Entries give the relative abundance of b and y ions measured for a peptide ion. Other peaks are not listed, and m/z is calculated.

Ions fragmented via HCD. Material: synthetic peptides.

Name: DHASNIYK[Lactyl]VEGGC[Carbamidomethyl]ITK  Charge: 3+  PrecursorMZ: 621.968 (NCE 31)
127.050 4 b2++
147.113 86 y1
248.160 20 y2
253.093 20 b2
263.106 3 b5++
319.648 13 b6++
324.130 39 b3
361.245 7 y3
501.238 37 b8++
525.205 71 b5
550.772 81 b9++
635.318 27 y6
638.289 100 b6
764.361 28 y7
801.353 81 b7
859.396 8 b15++
874.935 3 y15++
1001.469 41 b8
1100.537 11 b9

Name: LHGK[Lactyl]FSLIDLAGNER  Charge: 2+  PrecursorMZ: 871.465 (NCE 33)
175.119 15 y1
251.150 77 b2
304.162 2 y2
308.172 20 b3
418.204 1 y3
475.226 9 y4
508.288 16 b4
546.263 10 y5
655.356 8 b5
659.347 44 y6
742.388 5 b6
774.374 22 y7
814.923 29 y14++
855.472 5 b7
887.458 20 y8
968.556 3 b8
1000.542 13 y9
1083.583 5 b9
1087.574 42 y10
1196.667 1 b10
1234.643 47 y11
1267.704 1 b11
1434.759 18 y12
1491.780 100 y13

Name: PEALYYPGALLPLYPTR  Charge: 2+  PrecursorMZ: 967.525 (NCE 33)
175.119 8 y1
227.103 18 b2
298.140 44 b3
373.219 7 y3
411.224 14 b4
536.283 3 y4
574.287 9 b5
737.350 3 b6
746.420 14 y6
859.504 4 y7
972.588 4 y8
1043.625 2 y9
1100.646 6 y10
1197.699 100 y11
1360.762 32 y12
1523.826 20 y13
1636.910 4 y14
1707.947 3 y15

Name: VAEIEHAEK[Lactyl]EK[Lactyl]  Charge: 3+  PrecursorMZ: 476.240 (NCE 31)
110.071 29 y1++
171.113 50 b2
348.177 17 y2
413.239 1 b4
440.214 7 b8++
443.219 48 y6++
507.741 19 y7++
548.293 13 y3
564.283 34 y8++
604.793 1 b10++
628.804 62 y9++
664.322 100 y10++
677.335 17 y4
679.341 1 b6
748.372 29 y5
750.378 6 b7
885.431 18 y6
1014.474 20 y7
1127.558 3 y8

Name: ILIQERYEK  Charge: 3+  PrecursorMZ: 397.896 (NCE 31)
147.113 31 y1
227.175 25 b2
276.155 7 y2
362.685 1 y5++
426.714 27 y6++
439.219 2 y3
483.256 100 y7++
523.287 1 b8++
539.798 85 y8++
595.320 7 y4
724.362 23 y5
852.421 50 y6
965.505 3 y7

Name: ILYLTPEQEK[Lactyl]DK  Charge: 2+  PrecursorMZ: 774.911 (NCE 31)
147.113 46 y1
227.175 83 b2
262.140 10 y2
390.239 43 b3
462.256 13 y3
473.230 34 y7++
503.323 14 b4
523.754 2 y8++
580.296 4 y9++
591.298 8 y4
604.370 3 b5
719.357 12 y5
830.466 1 b7
848.400 8 y6
945.452 100 y7
958.524 2 b8
1046.500 47 y8
1087.567 1 b9
1159.584 28 y9
1322.647 25 y10
1435.731 2 y11

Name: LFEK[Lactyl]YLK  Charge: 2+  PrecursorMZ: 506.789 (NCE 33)
147.113 28 y1
260.197 22 y2
261.160 22 b2
390.202 2 b3
423.260 32 y3
450.247 6 y6++
590.318 4 b4
623.376 40 y4
752.419 100 y5
899.487 88 y6

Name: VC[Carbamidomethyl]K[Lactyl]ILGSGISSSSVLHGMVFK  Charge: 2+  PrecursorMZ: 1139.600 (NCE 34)
147.113 13 y1
294.181 39 y2
393.250 16 y3
524.290 13 y4
581.312 70 y5
718.370 100 y6
743.412 9 b6
796.909 4 y16++
831.455 56 y7
887.466 4 b8
930.523 11 y8
1017.555 20 y9
1104.587 19 y10
1191.619 23 y11
1278.651 70 y12
1391.735 12 y13
1448.757 34 y14
1535.789 24 y15
1592.810 89 y16
1705.894 45 y17
1818.978 13 y18
1885.951 5 b18

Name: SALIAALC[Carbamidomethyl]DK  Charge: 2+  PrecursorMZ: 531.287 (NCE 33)
147.113 7 y1
159.076 28 b2
262.140 9 y2
272.160 48 b3
385.245 4 b4
422.170 32 y3
456.282 1 b5
527.319 2 b6
535.254 20 y4
606.292 30 y5
677.329 100 y6
790.413 43 y7
903.497 12 y8

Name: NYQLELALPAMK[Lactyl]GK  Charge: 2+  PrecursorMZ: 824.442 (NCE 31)
147.113 11 y1
204.134 9 y2
278.114 24 b2
404.250 20 y3
406.172 29 b3
519.256 22 b4
535.291 13 y4
606.328 4 y5
648.299 7 b5
703.381 100 y6
761.383 6 b6
816.465 24 y7
832.420 19 b7
887.502 19 y8
1000.586 17 y9
1129.629 12 y10
1242.713 20 y11

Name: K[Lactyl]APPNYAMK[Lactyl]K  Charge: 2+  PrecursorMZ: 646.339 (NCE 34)
147.113 13 y1
272.160 12 b2
347.229 11 y2
369.213 6 b3
462.236 28 y7++
478.269 4 y3
510.763 100 y8++
546.281 6 y9++
549.307 5 y4
712.370 7 y5
826.413 5 y6
923.466 32 y7
1020.518 65 y8